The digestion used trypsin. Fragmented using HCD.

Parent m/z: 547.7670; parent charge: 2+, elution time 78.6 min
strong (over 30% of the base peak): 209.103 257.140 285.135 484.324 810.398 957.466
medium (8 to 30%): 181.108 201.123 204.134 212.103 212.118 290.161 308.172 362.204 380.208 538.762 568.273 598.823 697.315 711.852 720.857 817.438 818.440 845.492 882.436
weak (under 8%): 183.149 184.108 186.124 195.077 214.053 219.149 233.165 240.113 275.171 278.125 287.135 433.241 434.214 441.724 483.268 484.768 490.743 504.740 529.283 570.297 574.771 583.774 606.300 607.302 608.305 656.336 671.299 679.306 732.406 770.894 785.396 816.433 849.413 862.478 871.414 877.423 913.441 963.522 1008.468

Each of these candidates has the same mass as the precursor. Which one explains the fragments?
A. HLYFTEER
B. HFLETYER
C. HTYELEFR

Option B, HFLETYER.

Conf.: 0.99
Labelled peaks: y4 (568.273), y5 (697.315), y6 (810.398), y7 (957.466), b2 (285.135), y2-NH3 (287.135), y5-H2O (679.306), b3-H2O (380.208), a2 (257.140), parent-H2O++ (538.762)